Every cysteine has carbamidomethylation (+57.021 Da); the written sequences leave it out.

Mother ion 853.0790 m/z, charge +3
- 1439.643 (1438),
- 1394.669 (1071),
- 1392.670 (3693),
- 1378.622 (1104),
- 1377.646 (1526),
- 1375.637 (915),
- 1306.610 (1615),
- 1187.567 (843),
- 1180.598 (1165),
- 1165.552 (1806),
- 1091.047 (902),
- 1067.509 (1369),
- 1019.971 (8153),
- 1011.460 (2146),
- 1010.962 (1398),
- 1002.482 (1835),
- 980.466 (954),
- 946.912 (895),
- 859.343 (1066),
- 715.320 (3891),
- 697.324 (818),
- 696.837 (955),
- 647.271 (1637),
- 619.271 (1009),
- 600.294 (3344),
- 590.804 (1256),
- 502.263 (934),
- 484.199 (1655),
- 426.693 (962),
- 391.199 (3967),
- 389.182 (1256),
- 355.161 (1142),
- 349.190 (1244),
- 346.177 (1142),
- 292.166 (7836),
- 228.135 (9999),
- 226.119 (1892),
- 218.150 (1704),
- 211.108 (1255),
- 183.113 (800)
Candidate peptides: {"LNYKPQEEYPDLSKHN[Deamidated]NHMAK": "95%", "LNYKPQEEYPDLSKHNN[Deamidated]HMAK": "5%"}
Positional isomers that this scan does not fully resolve.
Explained intensity: 81% | Backbone bonds with an ion: 13 of 20 | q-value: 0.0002 | Source protein: Creatine kinase M-type (Ckm, P07310) | Position in protein: 12-32 | Measured neutral mass: 2556.215 Da | Order not fixed by the main ion series: L1-N2, P5-E8, P10-D11, N17-H18, A20-K21
Fragment ions (best match):
- 1439.643 (1438) "unknown",
- 1394.669 (1071) "unknown",
- 1392.670 (3693) "y12",
- 1378.622 (1104) "unknown",
- 1377.646 (1526) "b11",
- 1375.637 (915) "y12-NH3",
- 1306.610 (1615) "unknown",
- 1187.567 (843) "unknown",
- 1180.598 (1165) "y10",
- 1165.552 (1806) "b9",
- 1091.047 (902) "unknown",
- 1067.509 (1369) "y9",
- 1019.971 (8153) "y17²⁺",
- 1011.460 (2146) "y17-NH3²⁺",
- 1010.962 (1398) "y17-H2O²⁺",
- 1002.482 (1835) "b8",
- 980.466 (954) "y8",
- 946.912 (895) "unknown",
- 859.343 (1066) "unknown",
- 715.320 (3891) "y6",
- 697.324 (818) "unknown",
- 696.837 (955) "y12²⁺",
- 647.271 (1637) "int. PQEEY",
- 619.271 (1009) "unknown",
- 600.294 (3344) "y5",
- 590.804 (1256) "y10²⁺",
- 502.263 (934) "b4-NH3",
- 484.199 (1655) "unknown",
- 426.693 (962) "y7²⁺",
- 391.199 (3967) "b3",
- 389.182 (1256) "unknown",
- 355.161 (1142) "int. PQE",
- 349.190 (1244) "y3",
- 346.177 (1142) "unknown",
- 292.166 (7836) "int. YK",
- 228.135 (9999) "b2",
- 226.119 (1892) "int. PQ",
- 218.150 (1704) "y2",
- 211.108 (1255) "b2-NH3",
- 183.113 (800) "unknown"

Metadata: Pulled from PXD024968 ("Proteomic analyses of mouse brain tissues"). The sample derives from Mus musculus. The study examines brain proteome changes in a creatine transporter (Slc6a8) knockout mouse model of creatine transporter deficiency and the effect of intranasal dodecyl creatine ester treatment. Label-free proteomics was done on cortex, hippocampus, cerebellum, brain stem and muscle from wild-type, vehicle-treated knockout and treated knockout mice (8 per group). This run set holds vehicle-treated knockout and wild-type mice. Proteolysis: trypsin. Run on Q Exactive HF, fragmented with HCD.